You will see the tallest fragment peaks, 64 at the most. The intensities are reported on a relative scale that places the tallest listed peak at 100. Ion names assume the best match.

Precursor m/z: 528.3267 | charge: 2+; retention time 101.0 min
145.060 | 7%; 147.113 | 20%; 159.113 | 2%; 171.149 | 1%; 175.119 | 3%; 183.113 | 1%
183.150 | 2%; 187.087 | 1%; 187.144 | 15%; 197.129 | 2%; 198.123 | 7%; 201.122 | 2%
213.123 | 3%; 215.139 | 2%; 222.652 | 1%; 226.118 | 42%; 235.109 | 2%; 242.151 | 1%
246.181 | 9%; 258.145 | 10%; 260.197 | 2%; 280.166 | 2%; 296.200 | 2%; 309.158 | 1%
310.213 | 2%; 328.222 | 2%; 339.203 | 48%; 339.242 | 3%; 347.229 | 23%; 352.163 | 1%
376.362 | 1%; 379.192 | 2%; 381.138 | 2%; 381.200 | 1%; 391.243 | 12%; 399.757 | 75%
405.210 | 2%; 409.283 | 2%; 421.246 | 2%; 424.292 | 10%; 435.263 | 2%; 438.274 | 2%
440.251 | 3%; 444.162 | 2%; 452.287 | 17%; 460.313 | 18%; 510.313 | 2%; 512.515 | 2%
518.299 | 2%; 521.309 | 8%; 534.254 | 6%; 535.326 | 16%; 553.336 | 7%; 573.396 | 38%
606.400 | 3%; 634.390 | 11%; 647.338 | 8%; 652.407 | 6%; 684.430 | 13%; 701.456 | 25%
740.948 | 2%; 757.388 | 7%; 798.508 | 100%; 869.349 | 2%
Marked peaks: 147.113 = y_1 +K | 246.181 = y_2 +V | 347.229 = y_3 +T | 460.313 = y_4 +I | 573.396 = y_5 +L | 701.456 = y_6 +Q | 798.508 = y_7 +P | 399.757 = y_7++ | 145.060 = b_2 +SG | 258.145 = b_3 +L | 684.430 = y_6-NH3 | 391.243 = y_7-NH3++ | 183.113 = int(TV-H2O) | 187.144 = int(IT-CO) | 197.129 = int(IT-H2O) | 198.123 = int(PQ-CO) | 201.122 = int(TV) | 215.139 = int(IT) | 226.118 = int(PQ) | 242.151 = int(QL) | 310.213 = int(LIT-H2O) | 328.222 = int(LIT) | 339.203 = int(LPQ) | 452.287 = int(LPQL) | 553.336 = int(PQLIT) | 652.407 = int(PQLITV)
Candidate sequences:
* SGLPQLITVK (0.99)
Modifications: none; Chemical formula: C48H86N12O14; Monoisotopic mass: 1054.6386 Da; Precursor error: +0.2 ppm; Share of listed intensity explained: 80%; Measured neutral mass: 1054.639 Da; Order not fixed by the main ion series: S1-G2

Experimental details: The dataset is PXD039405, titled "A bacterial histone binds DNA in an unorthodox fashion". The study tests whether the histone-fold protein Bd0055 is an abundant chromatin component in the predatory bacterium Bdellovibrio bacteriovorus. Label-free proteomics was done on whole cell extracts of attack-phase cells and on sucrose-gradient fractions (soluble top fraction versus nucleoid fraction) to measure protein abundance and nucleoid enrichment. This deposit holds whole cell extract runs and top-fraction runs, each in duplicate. Conditions of this sample: organism: Bdellovibrio bacteriovorus; material: cells; extract: whole cell extract; method: Q Exactive, HCD, 120 min gradient. Protein digestion was performed with trypsin. Note that fragmentation was by HCD.